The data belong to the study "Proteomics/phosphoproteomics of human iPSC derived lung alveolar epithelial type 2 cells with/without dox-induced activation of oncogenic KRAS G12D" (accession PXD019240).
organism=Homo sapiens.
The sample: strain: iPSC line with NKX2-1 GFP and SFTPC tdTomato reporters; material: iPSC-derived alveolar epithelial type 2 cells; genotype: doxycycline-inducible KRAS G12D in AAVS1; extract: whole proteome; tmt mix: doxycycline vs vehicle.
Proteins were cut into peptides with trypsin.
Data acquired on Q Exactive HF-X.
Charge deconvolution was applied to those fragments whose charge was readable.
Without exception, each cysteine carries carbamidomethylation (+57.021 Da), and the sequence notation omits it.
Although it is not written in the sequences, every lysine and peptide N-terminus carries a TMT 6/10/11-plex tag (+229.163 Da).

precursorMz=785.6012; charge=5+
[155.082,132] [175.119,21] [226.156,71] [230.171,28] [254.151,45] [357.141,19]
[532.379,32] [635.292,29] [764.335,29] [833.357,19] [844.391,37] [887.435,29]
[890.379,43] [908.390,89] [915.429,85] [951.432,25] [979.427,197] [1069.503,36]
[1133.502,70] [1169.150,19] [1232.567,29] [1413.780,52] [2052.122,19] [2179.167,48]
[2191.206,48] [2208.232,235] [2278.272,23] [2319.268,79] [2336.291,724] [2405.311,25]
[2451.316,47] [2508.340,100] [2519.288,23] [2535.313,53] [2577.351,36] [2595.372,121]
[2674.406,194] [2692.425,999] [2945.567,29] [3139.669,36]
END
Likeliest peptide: M[Oxidation]EEESGAPGVPSGN[Deamidated]GAPGPKGEGERPAQNEKR (strong, 90%)
Modified residues: oxidation on M1 and deamidation on N14
Theoretical neutral mass: 3922.9688 Da
Cleavages seen: 14 of 31
Protein's organism: Homo sapiens
Measured neutral mass: 3922.970 Da
Order not fixed by the main ion series: M1-E3, S5-G6, P8-G9, G15-A16, P17-E22, G23-E30
Fragment matches: PG internal 155.082; y1 175.119; cleaved tag 230.171; PGV internal 254.151; PSGN[Deamidated] internal 357.141; y2 532.379; b3 635.292; b4 764.335; b5-H2O 833.357; b6-CH4SO 844.391; b6-H2O 890.379; b6 908.390; b7-CH4SO 915.429; a7 951.432; b7 979.427; b9-CH4SO 1069.503; b9 1133.502; b10 1232.567; y10 1413.780; y16-NH3 2191.206; y16 2208.232; y18-NH3 2319.268; y18 2336.291; y19 2451.316; y20 2508.340; y21-H2O 2577.351; y21 2595.372; y22-H2O 2674.406; y22 2692.425; y25 2945.567